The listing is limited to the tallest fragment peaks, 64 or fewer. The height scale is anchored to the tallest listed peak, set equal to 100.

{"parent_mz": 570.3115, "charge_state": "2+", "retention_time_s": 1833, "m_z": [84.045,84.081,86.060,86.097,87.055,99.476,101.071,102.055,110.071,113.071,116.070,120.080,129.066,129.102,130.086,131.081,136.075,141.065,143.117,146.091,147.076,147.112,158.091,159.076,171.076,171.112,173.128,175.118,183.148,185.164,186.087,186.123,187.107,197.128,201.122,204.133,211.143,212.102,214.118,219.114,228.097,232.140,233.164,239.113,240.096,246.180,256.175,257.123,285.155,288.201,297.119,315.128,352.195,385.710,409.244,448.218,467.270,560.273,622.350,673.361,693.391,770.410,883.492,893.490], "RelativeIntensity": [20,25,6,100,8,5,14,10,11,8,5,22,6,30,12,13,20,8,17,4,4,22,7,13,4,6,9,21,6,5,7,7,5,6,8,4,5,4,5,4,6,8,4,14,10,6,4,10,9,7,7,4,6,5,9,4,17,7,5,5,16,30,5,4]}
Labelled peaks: 175.118 -> y1+; 560.273 -> y4+; 673.361 -> y5+; 770.410 -> y6+; 385.710 -> y6++; 883.492 -> y7+; 257.123 -> b2+; 158.091 -> y1-NH3+; 239.113 -> b2-H2O+; 240.096 -> b2-NH3+; 352.195 -> b3-H2O+; 101.071 -> a1+; 84.045 -> imm Q-NH3; 86.097 -> imm L/I; 87.055 -> imm N
Best candidate: QQIPLVND(+57.02)R
Probability correct: 0.70
Runners-up: GTSSIANVYVK selected as M+1, 0.10
Measured neutral mass: 1138.608 Da

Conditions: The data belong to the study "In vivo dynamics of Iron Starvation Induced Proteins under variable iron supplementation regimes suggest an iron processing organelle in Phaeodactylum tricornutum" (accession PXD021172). Biological source: Phaeodactylum tricornutum. Sample conditions: material: cells. The proteins underwent trypsin digestion. These spectra were measured on Q Exactive Plus.